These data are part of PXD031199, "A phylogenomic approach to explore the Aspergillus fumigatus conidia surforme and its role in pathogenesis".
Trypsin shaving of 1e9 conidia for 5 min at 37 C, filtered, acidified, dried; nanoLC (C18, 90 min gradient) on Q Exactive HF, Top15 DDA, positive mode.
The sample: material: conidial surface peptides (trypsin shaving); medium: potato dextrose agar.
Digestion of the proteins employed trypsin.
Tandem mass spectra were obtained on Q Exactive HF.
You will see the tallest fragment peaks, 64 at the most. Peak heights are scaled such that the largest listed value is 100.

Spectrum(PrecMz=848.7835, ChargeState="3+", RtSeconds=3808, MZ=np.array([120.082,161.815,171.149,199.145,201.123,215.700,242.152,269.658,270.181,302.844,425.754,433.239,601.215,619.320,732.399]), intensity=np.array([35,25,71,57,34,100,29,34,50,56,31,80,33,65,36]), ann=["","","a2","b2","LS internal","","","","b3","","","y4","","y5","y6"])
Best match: VVALSSSAGDNAISIADLQIWSAQK
Reliability: tentative, 60%
Also possible: none of these - tentative, 40%
Observed mass: 2543.329 Da